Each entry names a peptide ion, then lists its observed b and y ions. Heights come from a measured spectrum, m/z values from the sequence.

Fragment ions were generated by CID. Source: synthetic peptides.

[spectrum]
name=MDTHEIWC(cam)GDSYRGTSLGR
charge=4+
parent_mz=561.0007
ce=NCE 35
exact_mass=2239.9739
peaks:
    173.116  1 [y3++]
    175.119  2 [y1]
    232.140  1 [y2]
    243.094  1 [b4++]
    247.075  2 [b2]
    249.480  1 [y7+++]
    267.156  1 [y5++]
    307.616  1 [b5++]
    345.224  2 [y3]
    348.122  1 [b3]
    364.158  3 [b6++]
    371.188  1 [y10+++]
    390.195  1 [y11+++]
    432.257  3 [y4]
    443.539  25 [y12+++]
    455.249  5 [y8++]
    457.197  16 [b7++]
    485.181  5 [b4]
    498.765  21 [y9++]
    505.565  30 [y13+++]
    533.304  16 [y5]
    537.213  29 [b8++]
    543.260  31 [y14+++]
    556.278  4 [y10++]
    565.723  1 [b9++]
    570.233  1 [b14+++]
    584.789  100 [y11++]
    586.274  5 [y15+++]
    590.326  3 [y6]
    603.915  5 [b15+++]
    614.224  7 [b5]
    623.237  8 [b10++]
    631.960  5 [y16+++]
    632.926  5 [b16+++]
    664.804  73 [y12++]
    666.753  8 [b11++]
    670.621  6 [b17+++]
    703.985  73 [y18+++]
    727.308  26 [b6]
    746.427  2 [y7]
    757.844  22 [y13++]
    814.386  2 [y14++]
    826.335  1 [b13++]
    878.907  1 [y15++]
    905.370  1 [b15++]
    909.490  1 [y8]
    913.387  7 [b7]
    947.437  1 [y16++]
    948.886  1 [b16++]
    996.522  1 [y9]
    997.961  1 [y17++]
    1005.428  1 [b17++]
    1033.938  1 [b18++]
    1073.418  1 [b8]
    1130.439  1 [b9]
    1168.571  1 [y11]

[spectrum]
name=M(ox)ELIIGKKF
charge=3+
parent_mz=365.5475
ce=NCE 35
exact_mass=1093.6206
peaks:
    166.086  12 [y1]
    211.642  1 [y3++]
    240.152  13 [y4++]
    277.085  4 [b2]
    294.181  3 [y2]
    296.694  19 [y5++]
    353.237  100 [y6++]
    390.169  4 [b3]
    401.231  1 [b7++]
    409.779  65 [y7++]
    422.276  1 [y3]
    465.278  18 [b8++]
    474.300  47 [y8++]
    479.298  20 [y4]
    503.253  9 [b4]
    592.382  5 [y5]
    616.337  1 [b5]
    705.466  1 [y6]
    801.454  1 [b7]

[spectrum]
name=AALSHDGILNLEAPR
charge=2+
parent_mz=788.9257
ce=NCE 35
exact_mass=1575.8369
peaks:
    256.166  1 [b3]
    272.172  13 [y2]
    326.656  1 [b7++]
    343.198  37 [b4]
    343.209  37 [y3]
    383.198  1 [b8++]
    463.277  2 [y8++]
    472.251  16 [y4]
    480.257  11 [b5]
    491.788  1 [y9++]
    549.301  1 [y10++]
    553.304  1 [b11++]
    585.336  19 [y5]
    595.283  43 [b6]
    617.825  75 [b12++]
    617.831  75 [y11++]
    652.305  20 [b7]
    653.344  5 [b13++]
    661.347  63 [y12++]
    699.378  50 [y6]
    701.870  1 [b14++]
    717.889  40 [y13++]
    753.407  10 [y14++]
    765.389  50 [b8]
    812.462  87 [y7]
    878.473  24 [b9]
    925.547  14 [y8]
    982.568  100 [y9]
    992.516  14 [b10]
    1097.595  91 [y10]
    1105.600  17 [b11]
    1234.643  64 [b12]
    1234.654  64 [y11]
    1305.680  23 [b13]
    1321.686  13 [y12]
    1402.733  2 [b14]
    1434.770  2 [y13]

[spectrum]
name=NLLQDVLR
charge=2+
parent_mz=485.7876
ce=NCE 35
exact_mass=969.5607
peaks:
    175.119  4 [y1]
    228.134  29 [b2]
    288.203  7 [y2]
    315.682  1 [y5++]
    341.218  32 [b3]
    372.224  7 [y6++]
    387.271  4 [y3]
    428.766  5 [y7++]
    469.277  7 [b4]
    502.298  16 [y4]
    584.304  2 [b5]
    630.357  62 [y5]
    683.372  3 [b6]
    743.441  100 [y6]
    796.456  3 [b7]
    856.525  1 [y7]

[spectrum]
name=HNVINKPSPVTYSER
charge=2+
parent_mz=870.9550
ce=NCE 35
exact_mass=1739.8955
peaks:
    252.109  3 [b2]
    304.162  1 [y2]
    351.178  11 [b3]
    391.194  2 [y3]
    402.230  1 [b7++]
    426.217  1 [y7++]
    445.746  1 [b8++]
    464.262  11 [b4]
    494.272  1 [b9++]
    518.259  1 [y9++]
    554.257  2 [y4]
    578.305  10 [b5]
    594.330  1 [b11++]
    639.328  1 [y11++]
    655.305  4 [y5]
    706.399  21 [b6]
    719.378  1 [b13++]
    745.404  6 [y13++]
    754.373  2 [y6]
    802.426  13 [y14++]
    803.452  2 [b7]
    851.426  8 [y7]
    890.484  2 [b8]
    938.458  3 [y8]
    1035.510  100 [y9]
    1086.605  1 [b10]
    1163.605  12 [y10]
    1187.653  1 [b11]
    1277.648  18 [y11]
    1350.716  2 [b12]
    1390.733  11 [y12]
    1489.801  8 [y13]
    1566.791  2 [b14]
    1603.844  1 [y14]

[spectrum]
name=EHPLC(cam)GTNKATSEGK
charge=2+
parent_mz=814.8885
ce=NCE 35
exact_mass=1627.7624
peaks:
    267.109  8 [b2]
    333.177  2 [y3]
    364.162  1 [b3]
    420.209  6 [y4]
    468.243  1 [y9++]
    477.246  4 [b4]
    521.257  6 [y5]
    554.764  1 [b10++]
    576.769  3 [y11++]
    592.294  9 [y6]
    633.311  1 [y12++]
    637.276  6 [b5]
    648.804  1 [b12++]
    681.838  100 [y13++]
    694.298  1 [b6]
    713.325  6 [b13++]
    720.389  3 [y7]
    741.836  13 [b14++]
    750.367  32 [y14++]
    795.345  1 [b7]
    834.432  4 [y8]
    909.388  1 [b8]
    935.479  2 [y9]
    992.501  14 [y10]
    1037.483  3 [b9]
    1108.520  1 [b10]
    1152.531  15 [y11]
    1209.568  3 [b11]
    1265.615  3 [y12]
    1296.600  1 [b12]
    1362.668  51 [y13]
    1425.643  5 [b13]
    1482.664  1 [b14]

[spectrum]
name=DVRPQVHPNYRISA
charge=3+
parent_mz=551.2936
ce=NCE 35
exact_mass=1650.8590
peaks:
    177.087  2 [y2]
    186.106  1 [b3++]
    215.103  1 [b2]
    290.171  1 [y3]
    298.661  1 [b5++]
    305.171  1 [y5++]
    348.195  2 [b6++]
    362.193  1 [y6++]
    371.204  4 [b3]
    446.272  4 [y4]
    465.251  3 [b8++]
    468.257  1 [b4]
    479.249  6 [y8++]
    522.273  16 [b9++]
    596.315  10 [b5]
    603.804  3 [b10++]
    609.336  17 [y5]
    641.339  13 [y11++]
    681.855  2 [b11++]
    695.383  50 [b6]
    719.389  7 [y12++]
    723.378  21 [y6]
    738.397  1 [b12++]
    781.913  2 [b13++]
    820.431  100 [y7]
    832.442  55 [b7]
    929.495  1 [b8]
    957.490  3 [y8]
    1043.538  1 [b9]
    1056.558  1 [y9]

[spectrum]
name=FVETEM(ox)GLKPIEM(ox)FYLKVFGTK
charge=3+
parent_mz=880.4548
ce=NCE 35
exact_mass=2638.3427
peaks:
    247.144  1 [b2]
    248.160  2 [y2]
    276.163  2 [y5++]
    305.182  5 [y3]
    340.211  4 [y6++]
    376.187  11 [b3]
    452.250  14 [y4]
    477.234  8 [b4]
    478.284  11 [y8++]
    526.260  21 [b9++]
    551.319  21 [y5]
    606.277  9 [b5]
    625.336  26 [y10++]
    631.328  11 [b11++]
    679.414  31 [y6]
    689.857  18 [y11++]
    695.850  20 [b12++]
    746.399  70 [y12++]
    753.312  21 [b6]
    769.367  26 [b13++]
    792.498  77 [y7]
    794.926  56 [y13++]
    810.334  55 [b7]
    842.902  27 [b14++]
    915.515  15 [y15++]
    923.418  27 [b8]
    924.433  25 [b15++]
    944.026  22 [y16++]
    955.561  31 [y8]
    1017.544  68 [y17++]
    1051.513  18 [b9]
    1082.065  24 [y18++]
    1094.557  15 [b18++]
    1102.630  21 [y9]
    1132.589  77 [y19++]
    1148.566  8 [b10]
    1168.091  10 [b19++]
    1196.602  5 [b20++]
    1197.110  100 [y20++]
    1246.644  10 [y21++]
    1247.126  10 [b21++]
    1249.665  13 [y10]
    1261.650  8 [b11]
    1378.708  5 [y11]
    1390.692  10 [b12]
    1491.792  1 [y12]
    1537.728  2 [b13]
    1588.844  8 [y13]
    1684.796  3 [b14]
    1716.939  1 [y14]
    1847.859  1 [b15]
    1960.943  2 [b16]

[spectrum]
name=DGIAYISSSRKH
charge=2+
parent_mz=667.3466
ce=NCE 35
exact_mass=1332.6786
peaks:
    284.172  2 [y2]
    286.140  13 [b3]
    351.188  1 [y6++]
    357.177  11 [b4]
    407.730  3 [y7++]
    440.273  4 [y3]
    489.262  15 [y8++]
    520.240  17 [b5]
    524.780  24 [y9++]
    525.764  4 [b10++]
    527.305  8 [y4]
    581.322  5 [y10++]
    589.812  4 [b11++]
    609.833  80 [y11++]
    614.337  26 [y5]
    633.324  9 [b6]
    701.369  75 [y6]
    720.356  2 [b7]
    807.388  1 [b8]
    814.453  52 [y7]
    894.420  3 [b9]
    977.516  26 [y8]
    1048.553  14 [y9]
    1050.521  10 [b10]
    1161.637  2 [y10]
    1178.616  100 [b11]

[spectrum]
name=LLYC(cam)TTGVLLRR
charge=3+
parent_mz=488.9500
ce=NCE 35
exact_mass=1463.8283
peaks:
    166.114  1 [y2++]
    175.119  1 [y1]
    227.175  11 [b2]
    279.198  1 [y4++]
    328.732  1 [y5++]
    331.220  1 [y2]
    357.243  1 [y6++]
    390.239  1 [b3]
    407.767  2 [y7++]
    444.304  1 [y3]
    458.290  4 [y8++]
    538.306  10 [y9++]
    550.269  1 [b4]
    557.388  1 [y4]
    619.837  100 [y10++]
    645.866  1 [b11++]
    651.317  1 [b5]
    656.457  1 [y5]
    676.379  8 [y11++]
    713.478  1 [y6]
    752.365  1 [b6]
    814.526  1 [y7]
    908.455  1 [b8]
    1021.539  1 [b9]
    1134.623  1 [b10]

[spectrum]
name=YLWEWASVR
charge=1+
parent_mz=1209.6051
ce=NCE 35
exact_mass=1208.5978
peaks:
    361.219  1 [y3]
    432.257  3 [y4]
    463.234  6 [b3]
    592.277  14 [b4]
    618.336  100 [y5]
    747.378  4 [y6]
    778.356  16 [b5]
    849.393  27 [b6]
    933.458  9 [y7]
    936.425  7 [b7]
    1035.493  4 [b8]
    1046.542  7 [y8]

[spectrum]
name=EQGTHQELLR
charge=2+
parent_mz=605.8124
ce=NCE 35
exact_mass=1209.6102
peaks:
    175.119  18 [y1]
    258.108  10 [b2]
    277.122  4 [b5++]
    288.203  32 [y2]
    315.130  2 [b3]
    341.151  2 [b6++]
    398.227  63 [y6++]
    401.287  43 [y3]
    416.178  11 [b4]
    448.751  33 [y7++]
    462.215  2 [b8++]
    477.262  81 [y8++]
    518.757  4 [b9++]
    530.330  100 [y4]
    541.291  78 [y9++]
    553.237  25 [b5]
    658.388  95 [y5]
    681.295  18 [b6]
    795.447  87 [y6]
    810.338  27 [b7]
    896.495  14 [y7]
    923.422  18 [b8]
    953.516  87 [y8]
    1036.506  32 [b9]
    1081.575  1 [y9]